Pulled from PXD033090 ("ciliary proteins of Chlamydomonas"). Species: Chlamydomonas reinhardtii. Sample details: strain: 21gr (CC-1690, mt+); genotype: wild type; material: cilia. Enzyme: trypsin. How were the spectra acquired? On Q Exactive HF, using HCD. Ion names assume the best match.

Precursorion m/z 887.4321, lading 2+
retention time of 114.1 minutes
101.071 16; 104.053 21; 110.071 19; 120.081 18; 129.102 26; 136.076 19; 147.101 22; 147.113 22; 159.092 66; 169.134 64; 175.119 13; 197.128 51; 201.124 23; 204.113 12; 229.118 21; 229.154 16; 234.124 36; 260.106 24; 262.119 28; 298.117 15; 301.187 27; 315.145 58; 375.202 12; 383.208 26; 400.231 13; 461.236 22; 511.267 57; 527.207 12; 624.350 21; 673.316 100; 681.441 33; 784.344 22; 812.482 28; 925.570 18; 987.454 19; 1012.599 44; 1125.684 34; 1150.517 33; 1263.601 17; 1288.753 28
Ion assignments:
mz,ion
101.07,Imm-Q
129.10,y(1)-H2O
136.08,Imm-Y
147.11,y(1)
159.09,Imm-W
169.13,a(2)
197.13,b(2)
315.15,internal WQ
383.21,b(3)
461.24,y(4)
511.27,b(4)
527.21,internal PDDAQ
624.35,b(5)
673.32,y(6)
784.34,y(7)-NH3
987.45,y(8)
1150.52,y(9)
1263.60,y(10)
Assignment: PVWQIYWQPDDAQK, very high, 99%
Molecular formula: C84H116N20O23; Calculated mass: 1772.8522 Da; Precursor error: -1.4 ppm; Matched intensity: 56%